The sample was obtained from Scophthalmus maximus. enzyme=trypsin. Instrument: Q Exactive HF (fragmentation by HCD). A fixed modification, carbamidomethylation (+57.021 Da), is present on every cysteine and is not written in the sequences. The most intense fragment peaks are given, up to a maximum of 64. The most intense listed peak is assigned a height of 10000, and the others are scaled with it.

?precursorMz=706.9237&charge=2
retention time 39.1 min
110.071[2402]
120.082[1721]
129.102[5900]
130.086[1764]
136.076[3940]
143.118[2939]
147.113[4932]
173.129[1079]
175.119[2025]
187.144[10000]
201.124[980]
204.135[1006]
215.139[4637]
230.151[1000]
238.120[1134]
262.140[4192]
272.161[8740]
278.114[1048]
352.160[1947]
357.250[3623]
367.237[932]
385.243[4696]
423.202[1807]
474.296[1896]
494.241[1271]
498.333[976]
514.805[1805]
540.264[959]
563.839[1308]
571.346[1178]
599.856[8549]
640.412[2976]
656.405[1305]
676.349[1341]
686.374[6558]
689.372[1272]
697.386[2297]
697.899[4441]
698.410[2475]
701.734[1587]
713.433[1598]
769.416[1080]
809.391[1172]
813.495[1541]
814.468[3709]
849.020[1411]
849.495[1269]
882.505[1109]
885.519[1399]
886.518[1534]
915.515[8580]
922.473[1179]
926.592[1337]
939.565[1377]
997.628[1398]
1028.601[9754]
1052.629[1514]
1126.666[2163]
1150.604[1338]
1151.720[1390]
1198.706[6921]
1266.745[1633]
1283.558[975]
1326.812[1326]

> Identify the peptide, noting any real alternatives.
TLGILTKPDLVDK (99%)

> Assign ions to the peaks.
y1 +K (147.113), y2 +D (262.140), y4 +LV (474.296), y6 +PD (686.374), y7 +K (814.468), y8 +T (915.515), y9 +L (1028.601), y9(2+) (514.805), y10(2+) +I (571.346), y11 +G (1198.706), y11(2+) (599.856), y12(2+) +L (656.405), b2 +TL (215.139), b3 +G (272.161), b4 +I (385.243), b5 +L (498.333), b9 (939.565), b10 +L (1052.629), b11 +V (1151.720), b12 +D (1266.745), y1-H2O (129.102), y1-NH3 (130.086), b4-H2O (367.237), a2 (187.144), a4 (357.250), parent-NH3(2+) (698.410), TK internal (230.151), PDLVD internal (540.264)

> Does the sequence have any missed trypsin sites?
Count: 0.

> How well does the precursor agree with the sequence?
Error in ppm: +3.0 (calculated m/z 706.9216).